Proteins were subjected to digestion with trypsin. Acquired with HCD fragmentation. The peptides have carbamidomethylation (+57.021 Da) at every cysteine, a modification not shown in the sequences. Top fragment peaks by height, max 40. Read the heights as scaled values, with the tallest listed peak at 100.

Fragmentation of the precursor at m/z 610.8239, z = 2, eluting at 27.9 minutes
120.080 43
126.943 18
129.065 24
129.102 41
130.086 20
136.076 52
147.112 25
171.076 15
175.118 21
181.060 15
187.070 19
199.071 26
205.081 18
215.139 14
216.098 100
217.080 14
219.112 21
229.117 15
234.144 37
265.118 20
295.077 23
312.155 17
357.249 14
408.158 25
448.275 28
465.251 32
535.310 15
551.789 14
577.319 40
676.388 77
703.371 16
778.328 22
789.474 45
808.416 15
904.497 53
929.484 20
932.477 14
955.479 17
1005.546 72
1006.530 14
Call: TNTDIVETISK
Conf.: 99%
Could also be: none
Molecular formula: C51H89N13O21
Monoisotopic mass: 1219.6296 Da
Mass error: +3.0 ppm
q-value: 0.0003
Observed mass: 1219.633 Da
Residues the ladder does not order: T1-N2, T8-I9
Fragment ions:
120.080 43 ?
126.943 18 ?
129.065 24 ?
129.102 41 y1-H2O
130.086 20 y1-NH3
136.076 52 ?
147.112 25 y1
171.076 15 ?
175.118 21 ?
181.060 15 ?
187.070 19 ?
199.071 26 b2-NH3
205.081 18 ?
215.139 14 TI internal
216.098 100 b2
217.080 14 TD internal
219.112 21 ?
229.117 15 DI internal
234.144 37 y2
265.118 20 ?
295.077 23 ?
312.155 17 ?
357.249 14 ?
408.158 25 ?
448.275 28 y4
465.251 32 ?
535.310 15 ?
551.789 14 y10-NH3^2
577.319 40 y5
676.388 77 y6
703.371 16 ?
778.328 22 ?
789.474 45 y7
808.416 15 ?
904.497 53 y8
929.484 20 ?
932.477 14 ?
955.479 17 ?
1005.546 72 y9
1006.530 14 ?